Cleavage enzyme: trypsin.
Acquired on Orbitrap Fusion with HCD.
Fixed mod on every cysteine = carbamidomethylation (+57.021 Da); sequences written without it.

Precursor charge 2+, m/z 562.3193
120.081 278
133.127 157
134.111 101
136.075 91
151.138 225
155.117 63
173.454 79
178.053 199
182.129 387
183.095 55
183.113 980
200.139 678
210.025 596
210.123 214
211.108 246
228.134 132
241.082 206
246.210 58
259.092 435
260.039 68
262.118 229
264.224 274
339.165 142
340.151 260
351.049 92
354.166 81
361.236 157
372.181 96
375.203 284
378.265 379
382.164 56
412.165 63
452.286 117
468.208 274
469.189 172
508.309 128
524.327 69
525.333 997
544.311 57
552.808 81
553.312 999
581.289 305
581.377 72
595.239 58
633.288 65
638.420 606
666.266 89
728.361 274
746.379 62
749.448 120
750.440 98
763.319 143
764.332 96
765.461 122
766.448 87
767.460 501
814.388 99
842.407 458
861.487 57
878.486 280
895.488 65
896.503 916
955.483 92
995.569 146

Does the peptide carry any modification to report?
Yes, as follows: a SILAC label on K9.

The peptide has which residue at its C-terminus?
K, lysine.

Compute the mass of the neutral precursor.
It comes to 1122.624 Da, via (m/z − 1.00728) × 2.

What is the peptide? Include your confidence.
QVEEIFNLK[+4.0251]
Reliability: 0.99

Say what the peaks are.
151.138 = y1; 264.224 = y2; 378.265 = y3; 525.333 = y4; 638.420 = y5; 767.460 = y6; 896.503 = y7; 995.569 = y8; 228.134 = b2; 746.379 = b6; 133.127 = y1-H2O; 134.111 = y1-NH3; 246.210 = y2-H2O; 361.236 = y3-NH3; 508.309 = y4-NH3; 749.448 = y6-H2O; 750.440 = y6-NH3; 878.486 = y7-H2O; 210.123 = b2-H2O; 211.108 = b2-NH3; 339.165 = b3-H2O; 340.151 = b3-NH3; 468.208 = b4-H2O; 469.189 = b4-NH3; 581.289 = b5-H2O; 728.361 = b6-H2O; 842.407 = b7-H2O; 955.483 = b8-H2O; 200.139 = a2; 553.312 = precursor-H2O++; 241.082 = int(EE-H2O); 259.092 = int(EE); 262.118 = int(FN); 375.203 = int(IFN); 120.081 = immonium F

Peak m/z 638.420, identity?
For m/z 638.420, the assignment is y5: the last 5 residues (IFNLK), charge 1+.